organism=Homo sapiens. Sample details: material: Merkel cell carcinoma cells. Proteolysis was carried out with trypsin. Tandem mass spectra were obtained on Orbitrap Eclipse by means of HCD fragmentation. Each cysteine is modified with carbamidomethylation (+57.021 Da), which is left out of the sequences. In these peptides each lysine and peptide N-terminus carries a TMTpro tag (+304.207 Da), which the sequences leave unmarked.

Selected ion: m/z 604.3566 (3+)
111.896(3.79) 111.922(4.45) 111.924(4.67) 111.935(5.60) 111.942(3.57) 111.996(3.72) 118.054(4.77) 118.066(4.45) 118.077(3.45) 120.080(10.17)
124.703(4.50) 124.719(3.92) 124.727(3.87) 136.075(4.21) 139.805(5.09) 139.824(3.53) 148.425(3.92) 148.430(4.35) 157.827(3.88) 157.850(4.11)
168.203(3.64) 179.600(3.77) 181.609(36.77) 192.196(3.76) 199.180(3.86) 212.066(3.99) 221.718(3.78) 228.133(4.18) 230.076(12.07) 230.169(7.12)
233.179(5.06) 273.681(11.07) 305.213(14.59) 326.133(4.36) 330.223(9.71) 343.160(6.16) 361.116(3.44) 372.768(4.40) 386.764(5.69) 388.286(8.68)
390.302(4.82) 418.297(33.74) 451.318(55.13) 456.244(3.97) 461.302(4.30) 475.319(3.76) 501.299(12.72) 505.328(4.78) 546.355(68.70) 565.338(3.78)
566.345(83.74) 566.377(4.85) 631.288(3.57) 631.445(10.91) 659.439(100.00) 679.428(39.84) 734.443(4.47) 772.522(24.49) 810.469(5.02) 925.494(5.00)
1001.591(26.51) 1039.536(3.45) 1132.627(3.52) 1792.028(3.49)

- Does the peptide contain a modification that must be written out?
  Yes (deamidation on N6).

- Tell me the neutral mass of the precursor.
  Neutral mass = 3 × (m/z − 1.00728) = 1810.048 Da.

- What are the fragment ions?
    228.133 internal-IN
  230.076 internal-NN[Deamidated]
  305.213 intact tag
  343.160 internal-INN[Deamidated]
  361.116 internal-NN[Deamidated]M
  390.302 a1
  418.297 b1
  451.318 y1
  456.244 internal-LINN[Deamidated]
  546.355 b2
  566.345 y2
  631.445 a3
  659.439 b3
  679.428 y3
  772.522 b4
  810.469 y4
  925.494 y5
  1001.591 b6
  1039.536 y6
  1132.627 b7

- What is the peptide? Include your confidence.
  IQLINN[Deamidated]MLDK (strong, 95%)

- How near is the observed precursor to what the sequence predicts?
  Calculation gives m/z 604.3579, hence an error of -2.2 ppm.

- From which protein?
  Phosphoglycerate kinase 1 (PGK1, P00558), residues 221 to 230.

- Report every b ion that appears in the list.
  b1, b2, b3, b4, b6 and b7.